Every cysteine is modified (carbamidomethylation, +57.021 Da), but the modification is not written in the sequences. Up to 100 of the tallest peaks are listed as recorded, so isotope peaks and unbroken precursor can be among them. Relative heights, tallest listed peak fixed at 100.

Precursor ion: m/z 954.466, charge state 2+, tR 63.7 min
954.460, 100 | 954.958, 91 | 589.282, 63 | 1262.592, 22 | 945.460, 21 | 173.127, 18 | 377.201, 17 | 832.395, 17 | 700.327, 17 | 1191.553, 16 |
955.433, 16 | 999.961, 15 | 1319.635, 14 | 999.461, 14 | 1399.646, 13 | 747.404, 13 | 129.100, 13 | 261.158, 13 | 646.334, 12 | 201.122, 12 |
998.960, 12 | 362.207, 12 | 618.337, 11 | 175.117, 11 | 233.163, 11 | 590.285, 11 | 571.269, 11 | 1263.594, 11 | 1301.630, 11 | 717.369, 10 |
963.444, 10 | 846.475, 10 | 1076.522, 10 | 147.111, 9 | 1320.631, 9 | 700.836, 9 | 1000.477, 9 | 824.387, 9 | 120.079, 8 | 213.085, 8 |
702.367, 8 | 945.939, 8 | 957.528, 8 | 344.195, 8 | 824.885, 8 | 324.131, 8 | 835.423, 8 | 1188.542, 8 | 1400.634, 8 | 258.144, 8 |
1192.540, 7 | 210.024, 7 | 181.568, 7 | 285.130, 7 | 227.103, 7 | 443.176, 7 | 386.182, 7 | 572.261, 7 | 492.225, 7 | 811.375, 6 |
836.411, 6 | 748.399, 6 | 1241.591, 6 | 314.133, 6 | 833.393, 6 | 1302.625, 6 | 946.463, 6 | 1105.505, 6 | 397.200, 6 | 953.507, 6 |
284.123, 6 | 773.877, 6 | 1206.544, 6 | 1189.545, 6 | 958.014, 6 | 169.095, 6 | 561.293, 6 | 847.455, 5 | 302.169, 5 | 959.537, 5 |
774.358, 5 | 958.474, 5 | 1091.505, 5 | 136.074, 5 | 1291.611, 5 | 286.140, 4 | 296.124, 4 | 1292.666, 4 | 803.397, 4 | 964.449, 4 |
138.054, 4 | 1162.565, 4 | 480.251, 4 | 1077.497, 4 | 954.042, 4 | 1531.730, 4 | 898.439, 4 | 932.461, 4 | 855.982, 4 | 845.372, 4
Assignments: [(147.111, "y1"), (377.201, "y3"), (492.225, "y4"), (589.282, "y5"), (702.367, "y6"), (803.397, "y7"), (963.444, "y8"), (1076.522, "y9"), (1191.553, "y10"), (1262.592, "y11"), (1399.646, "y12"), (700.327, "y12++"), (824.387, "y14++"), (261.158, "b2"), (362.207, "b3"), (646.334, "b5"), (717.369, "b6"), (832.395, "b7"), (1105.505, "b9"), (1206.544, "b10"), (1319.635, "b11"), (1531.730, "b13"), (129.100, "y1-H2O"), (258.144, "y2-H2O"), (571.269, "y5-H2O"), (572.261, "y5-NH3"), (344.195, "b3-H2O"), (1188.542, "b10-H2O"), (1301.630, "b11-H2O"), (233.163, "a2"), (618.337, "a5"), (945.460, "prec-H2O++"), (945.939, "prec-NH3++"), (954.460, "prec++"), (213.085, "internal-PD"), (296.124, "internal-PDT-H2O"), (314.133, "internal-PDT"), (324.131, "internal-HAD"), (386.182, "internal-TFH"), (443.176, "internal-PDTE"), (120.079, "immonium F"), (590.285, "y5 iso1"), (700.836, "y12++ iso1"), (824.885, "y14++ iso1"), (833.393, "b7 iso1"), (954.958, "prec++ iso1"), (964.449, "y8 iso1"), (1189.545, "b10-H2O iso1"), (1263.594, "y11 iso1"), (1302.625, "b11-H2O iso1"), (1320.631, "b11 iso1")]
Top hit: LFTFHADICTLPDTEK 99%
Molecular formula: C86H130N20O27S
Calculated monoisotopic mass: 1906.9135 Da
Organism: Bos taurus
Order taken from the database: L1-F2, T14-E15

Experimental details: Origin (species): Homo sapiens. Proteolysis: trypsin. Acquired on Orbitrap Eclipse with HCD.